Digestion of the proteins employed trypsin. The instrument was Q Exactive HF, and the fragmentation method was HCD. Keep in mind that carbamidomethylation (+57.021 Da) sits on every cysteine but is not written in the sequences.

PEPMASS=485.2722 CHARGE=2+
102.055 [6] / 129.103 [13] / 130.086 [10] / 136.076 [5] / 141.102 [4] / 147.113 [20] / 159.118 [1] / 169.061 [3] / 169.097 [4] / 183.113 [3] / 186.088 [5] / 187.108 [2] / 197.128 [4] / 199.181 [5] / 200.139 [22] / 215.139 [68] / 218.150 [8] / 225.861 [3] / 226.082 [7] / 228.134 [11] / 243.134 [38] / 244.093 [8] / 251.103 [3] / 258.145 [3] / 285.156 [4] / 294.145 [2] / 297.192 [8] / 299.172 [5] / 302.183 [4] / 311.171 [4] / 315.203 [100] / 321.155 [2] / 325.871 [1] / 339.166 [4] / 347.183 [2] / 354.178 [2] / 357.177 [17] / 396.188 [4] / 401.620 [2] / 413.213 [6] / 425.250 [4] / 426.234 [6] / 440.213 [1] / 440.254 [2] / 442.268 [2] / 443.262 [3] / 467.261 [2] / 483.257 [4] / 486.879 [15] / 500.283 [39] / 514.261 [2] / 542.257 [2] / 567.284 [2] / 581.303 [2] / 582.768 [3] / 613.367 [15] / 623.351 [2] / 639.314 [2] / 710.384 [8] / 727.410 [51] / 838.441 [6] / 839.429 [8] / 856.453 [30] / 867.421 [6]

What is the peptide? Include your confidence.
1) IENIGQPAK [very strong, 99%]

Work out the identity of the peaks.
315.203	y3
215.139	a2
727.410	y7
500.283	y5
243.134	b2
856.453	y8
200.139	y2-H2O
147.113	y1
357.177	b3
613.367	y6
129.103	y1-H2O
228.134	int. NI
130.086	y1-NH3
710.384	y7-NH3
244.093	int. EN
839.429	y8-NH3
218.150	y2
297.192	y3-H2O
226.082	int. EN-H2O
426.234	y4-NH3
102.055	Imm-E
413.213	int. NIGQ
838.441	y8-H2O
299.172	int. IGQ
186.088	int. GQ
285.156	int. NIG
141.102	int. PA-CO
339.166	b3-H2O
425.250	y4-H2O
483.257	y5-NH3
169.097	int. PA
443.262	y4
354.178	int. GQPA

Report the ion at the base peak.
The peak at m/z 315.203 is the ion y3, which here means the last 3 residues (PAK), charge 1+.

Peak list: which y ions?
y1, y2, y3, y4, y5, y6, y7 and y8.

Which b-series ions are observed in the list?
b2 and b3.

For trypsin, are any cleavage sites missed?
Count: 0.